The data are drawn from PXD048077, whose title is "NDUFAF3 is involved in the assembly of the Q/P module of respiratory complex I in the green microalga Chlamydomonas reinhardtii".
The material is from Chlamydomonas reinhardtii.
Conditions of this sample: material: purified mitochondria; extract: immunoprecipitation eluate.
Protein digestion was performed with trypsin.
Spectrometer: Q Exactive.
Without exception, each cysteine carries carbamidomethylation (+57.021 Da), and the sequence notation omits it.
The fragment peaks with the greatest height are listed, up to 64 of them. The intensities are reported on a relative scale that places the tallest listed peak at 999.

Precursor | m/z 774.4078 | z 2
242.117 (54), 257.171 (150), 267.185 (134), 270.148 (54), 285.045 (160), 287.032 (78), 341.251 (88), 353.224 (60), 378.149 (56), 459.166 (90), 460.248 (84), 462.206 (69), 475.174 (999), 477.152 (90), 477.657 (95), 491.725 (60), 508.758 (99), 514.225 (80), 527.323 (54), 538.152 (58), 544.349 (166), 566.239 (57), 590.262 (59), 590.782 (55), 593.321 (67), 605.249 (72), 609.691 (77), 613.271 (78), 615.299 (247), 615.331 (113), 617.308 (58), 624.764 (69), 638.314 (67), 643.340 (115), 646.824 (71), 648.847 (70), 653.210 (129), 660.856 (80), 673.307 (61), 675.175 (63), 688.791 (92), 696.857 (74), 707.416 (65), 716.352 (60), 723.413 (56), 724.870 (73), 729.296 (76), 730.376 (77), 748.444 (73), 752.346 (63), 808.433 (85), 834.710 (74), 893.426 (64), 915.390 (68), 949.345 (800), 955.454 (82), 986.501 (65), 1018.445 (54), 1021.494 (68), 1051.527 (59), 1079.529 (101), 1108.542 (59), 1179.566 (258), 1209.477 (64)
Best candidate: VGVITGQYSLEPER (prob. 90%)
Modifications: none; Bond coverage: 7 of 13; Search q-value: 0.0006; Source protein: Large ribosomal subunit protein bL21m (CHLRE_09g388550v5, A0A2K3DDN8); Protein positions: 200-213; Protein's organism: Chlamydomonas reinhardtii; Observed mass: 1546.801 Da; Residues the ladder does not order: G2-V3, T5-G6, L10-R14
Peak identities: b6 527.32 | y11-17(2+) 638.31 | y5 643.34 | y11(2+) 646.82 | y13-17(2+) 716.35 | y13(2+) 724.87 | y6 730.38 | y7 893.43 | y8 1021.49 | y10 1179.57